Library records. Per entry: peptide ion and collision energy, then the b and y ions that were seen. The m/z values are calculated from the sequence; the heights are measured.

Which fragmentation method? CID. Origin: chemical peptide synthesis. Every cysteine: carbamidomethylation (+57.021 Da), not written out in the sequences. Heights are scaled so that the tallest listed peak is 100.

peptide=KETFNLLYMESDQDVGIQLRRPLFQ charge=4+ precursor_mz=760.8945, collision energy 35
367.198 3 b6++
409.916 2 y10+++
423.740 5 b7++
465.288 2 y7++
505.271 11 b8++
506.261 3 b4
523.967 3 y13+++
529.317 5 y8++
562.309 5 y14+++
570.792 8 b9++
585.859 5 y9++
591.320 7 y15+++
614.370 14 y10++
620.304 3 b5
634.334 6 y16+++
635.313 17 b10++
663.904 17 y11++
678.014 22 y17+++
678.829 21 b11++
721.417 24 y12++
732.369 43 y18+++
733.388 33 b6
736.342 5 b12++
770.063 1 y19+++
785.447 27 y13++
800.372 4 b13++
807.758 2 y20+++
842.960 46 y14++
846.472 41 b7
857.885 6 b14++
878.783 4 b22+++
886.476 100 y15++
907.419 5 b15++
916.478 2 b23+++
928.478 5 y23+++
950.997 76 y16++
965.500 20 b24+++
992.472 2 b17++
1009.535 28 b8
1016.518 56 y17++
1098.049 53 y18++
1140.576 7 b9
1154.591 2 y19++
1269.618 3 b10

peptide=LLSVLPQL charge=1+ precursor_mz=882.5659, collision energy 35
357.213 100 y3
413.276 5 b4
470.297 15 y4
526.360 12 b5
569.366 3 y5
623.413 4 b6
656.398 4 y6
751.471 27 b7
769.482 5 y7

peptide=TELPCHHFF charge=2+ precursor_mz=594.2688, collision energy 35
231.098 32 b2
313.155 8 y2
344.182 10 b3
374.155 2 y5++
422.682 18 y6++
438.195 3 b7++
441.234 2 b4
450.214 4 y3
479.224 100 y7++
511.729 32 b8++
543.745 3 y8++
587.273 3 y4
738.324 2 b6
747.303 4 y5
844.356 77 y6
875.383 9 b7
957.440 13 y7
1022.451 1 b8

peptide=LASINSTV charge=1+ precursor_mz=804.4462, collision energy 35
272.160 5 b3
306.166 7 y3
385.245 19 b4
420.209 52 y4
499.287 67 b5
533.293 40 y5
586.320 45 b6
620.325 83 y6
687.367 100 b7
691.362 17 y7

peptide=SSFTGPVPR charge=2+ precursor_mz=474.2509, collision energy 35
175.119 25 y1
234.650 1 y4++
263.161 4 y5++
272.172 55 y2
313.685 3 y6++
322.140 10 b3
371.240 2 y3
423.187 52 b4
430.735 53 y8++
468.293 84 y4
480.209 6 b5
525.314 100 y5
577.262 1 b6
626.362 72 y6
676.330 24 b7
773.430 26 y7